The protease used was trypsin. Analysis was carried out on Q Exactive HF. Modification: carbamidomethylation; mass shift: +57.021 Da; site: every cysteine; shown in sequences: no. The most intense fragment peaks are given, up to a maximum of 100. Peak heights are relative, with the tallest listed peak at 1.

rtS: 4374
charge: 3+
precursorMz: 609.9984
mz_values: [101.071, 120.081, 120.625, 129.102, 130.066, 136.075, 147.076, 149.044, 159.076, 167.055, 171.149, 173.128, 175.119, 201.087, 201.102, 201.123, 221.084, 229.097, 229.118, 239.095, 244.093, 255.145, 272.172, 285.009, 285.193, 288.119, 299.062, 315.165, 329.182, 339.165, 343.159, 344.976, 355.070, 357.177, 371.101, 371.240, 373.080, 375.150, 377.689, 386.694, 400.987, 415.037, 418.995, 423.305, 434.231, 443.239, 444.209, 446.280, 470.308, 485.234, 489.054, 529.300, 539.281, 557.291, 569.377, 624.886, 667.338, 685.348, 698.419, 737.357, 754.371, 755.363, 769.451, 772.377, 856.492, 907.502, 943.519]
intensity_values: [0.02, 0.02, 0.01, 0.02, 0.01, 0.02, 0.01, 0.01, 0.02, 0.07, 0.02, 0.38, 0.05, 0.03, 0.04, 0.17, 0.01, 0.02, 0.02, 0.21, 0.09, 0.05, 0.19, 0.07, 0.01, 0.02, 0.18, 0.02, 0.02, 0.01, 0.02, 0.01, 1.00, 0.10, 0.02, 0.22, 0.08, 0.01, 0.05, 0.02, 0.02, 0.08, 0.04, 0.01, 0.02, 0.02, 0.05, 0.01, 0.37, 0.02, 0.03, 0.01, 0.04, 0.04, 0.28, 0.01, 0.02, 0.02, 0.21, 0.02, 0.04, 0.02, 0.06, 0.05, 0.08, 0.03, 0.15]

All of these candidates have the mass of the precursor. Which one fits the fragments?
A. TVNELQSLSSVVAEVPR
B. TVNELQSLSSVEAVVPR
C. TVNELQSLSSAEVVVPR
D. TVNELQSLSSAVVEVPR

TVNELQSLSSAEVVVPR, listed as C.

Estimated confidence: secure, 99%
Fragment matches: 101.071: imm. Q, 159.076: int. SA, 173.128: a2, 175.119: y1, 201.087: int. AE, 201.123: b2, 229.118: int. EV, 244.093: int. NE, 255.145: y2-NH3, 272.172: y2, 285.193: y5(2+), 288.119: int. SAE, 315.165: b3, 329.182: int. LQS, 339.165: int. NEL-H2O, 343.159: int. VNE, 357.177: int. NEL, 371.240: y3, 375.150: int. SSAE, 444.209: b4, 470.308: y4, 485.234: int. NELQ, 529.300: a5, 539.281: b5-H2O, 557.291: b5, 569.377: y5, 667.338: b6-H2O, 685.348: b6, 698.419: y6, 754.371: b7-H2O, 755.363: b7-NH3, 769.451: y7, 772.377: b7, 856.492: y8, 943.519: y9